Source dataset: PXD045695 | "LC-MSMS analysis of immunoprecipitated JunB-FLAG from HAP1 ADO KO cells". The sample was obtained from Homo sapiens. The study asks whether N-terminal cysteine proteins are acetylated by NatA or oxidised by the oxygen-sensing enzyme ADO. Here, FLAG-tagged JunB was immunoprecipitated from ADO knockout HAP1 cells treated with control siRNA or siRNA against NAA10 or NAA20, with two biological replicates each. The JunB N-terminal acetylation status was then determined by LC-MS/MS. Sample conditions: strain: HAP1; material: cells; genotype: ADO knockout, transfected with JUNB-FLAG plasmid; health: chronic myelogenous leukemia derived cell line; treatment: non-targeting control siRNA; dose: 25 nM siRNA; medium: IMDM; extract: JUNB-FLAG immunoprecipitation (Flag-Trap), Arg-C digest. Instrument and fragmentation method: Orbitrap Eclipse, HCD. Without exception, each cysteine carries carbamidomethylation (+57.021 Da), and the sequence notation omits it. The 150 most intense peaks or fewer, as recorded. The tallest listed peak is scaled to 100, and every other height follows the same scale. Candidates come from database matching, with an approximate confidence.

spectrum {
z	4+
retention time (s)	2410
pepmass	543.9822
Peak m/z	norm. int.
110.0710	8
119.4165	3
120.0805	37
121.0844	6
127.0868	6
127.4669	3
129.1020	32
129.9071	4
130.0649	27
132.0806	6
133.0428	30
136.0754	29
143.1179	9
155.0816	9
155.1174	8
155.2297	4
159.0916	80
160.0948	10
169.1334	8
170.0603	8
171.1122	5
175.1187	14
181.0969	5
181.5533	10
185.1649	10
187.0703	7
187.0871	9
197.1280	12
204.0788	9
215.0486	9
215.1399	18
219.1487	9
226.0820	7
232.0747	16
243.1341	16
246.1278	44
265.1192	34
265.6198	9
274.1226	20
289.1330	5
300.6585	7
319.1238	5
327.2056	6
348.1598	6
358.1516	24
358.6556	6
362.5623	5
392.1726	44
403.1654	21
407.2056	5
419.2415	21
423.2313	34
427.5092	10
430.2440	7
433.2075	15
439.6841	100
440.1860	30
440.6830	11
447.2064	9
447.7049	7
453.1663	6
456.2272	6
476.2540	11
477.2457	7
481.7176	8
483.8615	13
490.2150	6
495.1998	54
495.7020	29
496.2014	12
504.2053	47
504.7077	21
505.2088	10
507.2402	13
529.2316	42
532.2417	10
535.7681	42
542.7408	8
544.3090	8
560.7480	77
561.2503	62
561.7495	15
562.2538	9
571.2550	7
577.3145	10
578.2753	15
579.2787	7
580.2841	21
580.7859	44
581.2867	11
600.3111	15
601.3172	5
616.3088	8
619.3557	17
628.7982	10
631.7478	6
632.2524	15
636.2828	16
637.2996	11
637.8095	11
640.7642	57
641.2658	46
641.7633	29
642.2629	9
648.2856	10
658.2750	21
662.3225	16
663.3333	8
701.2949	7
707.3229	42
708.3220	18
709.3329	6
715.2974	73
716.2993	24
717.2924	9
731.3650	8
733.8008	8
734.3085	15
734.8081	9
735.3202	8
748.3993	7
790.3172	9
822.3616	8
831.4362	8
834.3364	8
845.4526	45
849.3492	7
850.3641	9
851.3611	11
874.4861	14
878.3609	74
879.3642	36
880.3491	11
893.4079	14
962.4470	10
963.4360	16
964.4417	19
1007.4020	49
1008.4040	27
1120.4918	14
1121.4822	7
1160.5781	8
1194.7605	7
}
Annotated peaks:
175.12	y1
392.17	y3
529.23	y4
265.12	y4^2+
658.28	y5
715.30	y6
358.15	y6^2+
878.36	y7
439.68	y7^2+
1007.40	y8
504.21	y8^2+
1120.49	y9
560.75	y9^2+
640.76	y10^2+
427.51	y10^3+
733.80	y11^2+
701.29	y16^3+
232.07	b2
507.24	b4
578.28	b5
707.32	b6
893.41	b7
447.21	b7^2+
648.29	b10^2+
495.20	y8-18^2+
632.25	y10-17^2+
490.22	b4-17
204.08	a2
187.07	GE internal
215.14	LE-28 internal
243.13	LE internal
246.13	CL-28 internal
274.12	CL internal
289.13	CK internal
403.17	CLE internal
476.25	KFAE internal
110.07	Imm-H
120.08	Imm-F
133.04	Imm-C(cam)
136.08	Imm-Y
159.09	Imm-W
121.08	Imm-F 13C
160.09	Imm-W 13C
265.62	y4^2+ 13C
358.66	y6^2+ 13C
440.19	y7^2+ 13C
447.70	b7^2+ 13C
495.70	y8-18^2+ 13C
496.20	y8-18^2+ 13C2
504.71	y8^2+ 13C
505.21	y8^2+ 13C2
561.25	y9^2+ 13C
561.75	y9^2+ 13C2
562.25	y9^2+ 13C3
579.28	b5 13C
641.27	y10^2+ 13C
641.76	y10^2+ 13C2
642.26	y10^2+ 13C3
708.32	b6 13C
716.30	y6 13C
879.36	y7 13C
1008.40	y8 13C
ID: ACKFAEWCLEYGEHGCR [99%]
Mods: only the fixed ones
Chemical formula: C93H133N27O28S3
Calculated monoisotopic mass: 2171.8976 Da
Precursor mass error: +1.0 ppm
Share of listed intensity explained: 64%
Backbone bonds with an ion: 14 of 16
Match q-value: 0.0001
Organism: Homo sapiens
Measured neutral mass: 2171.900 Da
Order not fixed by the main ion series: K3-F4, G15-C16